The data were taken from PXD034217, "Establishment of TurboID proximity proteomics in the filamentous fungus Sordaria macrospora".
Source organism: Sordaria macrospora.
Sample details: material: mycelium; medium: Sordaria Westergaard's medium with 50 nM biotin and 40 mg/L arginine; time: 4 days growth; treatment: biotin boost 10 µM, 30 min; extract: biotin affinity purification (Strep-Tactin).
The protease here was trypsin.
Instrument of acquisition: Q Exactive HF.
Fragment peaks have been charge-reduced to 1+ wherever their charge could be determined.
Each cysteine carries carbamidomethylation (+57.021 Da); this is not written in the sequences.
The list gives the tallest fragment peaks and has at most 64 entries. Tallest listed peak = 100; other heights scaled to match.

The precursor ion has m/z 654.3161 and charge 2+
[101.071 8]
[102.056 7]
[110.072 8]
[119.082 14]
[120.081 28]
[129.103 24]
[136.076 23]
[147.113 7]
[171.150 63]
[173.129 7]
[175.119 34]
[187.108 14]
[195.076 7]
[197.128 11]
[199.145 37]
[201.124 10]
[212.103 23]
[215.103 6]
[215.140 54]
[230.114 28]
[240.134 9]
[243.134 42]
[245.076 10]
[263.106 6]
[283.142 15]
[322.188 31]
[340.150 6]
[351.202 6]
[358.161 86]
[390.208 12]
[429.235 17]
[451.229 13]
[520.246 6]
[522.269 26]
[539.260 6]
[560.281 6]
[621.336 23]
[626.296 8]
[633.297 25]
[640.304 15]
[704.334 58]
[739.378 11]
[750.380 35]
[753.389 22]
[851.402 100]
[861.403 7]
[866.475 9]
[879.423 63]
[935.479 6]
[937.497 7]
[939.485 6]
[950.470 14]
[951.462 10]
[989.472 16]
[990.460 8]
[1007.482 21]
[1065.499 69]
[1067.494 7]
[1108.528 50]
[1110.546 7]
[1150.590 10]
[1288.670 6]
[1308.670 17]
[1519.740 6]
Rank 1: LEDVFANENTR (confident)
PTMs: none; Elemental formula: C55H86N16O21; Error: +1.8 ppm; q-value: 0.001; From protein: DUF7624 domain-containing protein (SMACR_05755, A0A8S8ZPN6); Protein's organism: Sordaria macrospora; Residues whose order the peaks leave open: L1-E2, N7-E8, N9-T10
Fragment annotation:
102.056,E immonium
120.081,F immonium
175.119,y1
215.140,a2
243.134,b2
340.150,b3-H2O
358.161,b3
390.208,y3
633.297,y5
704.334,y6
851.402,y7
950.470,y8
1065.499,y9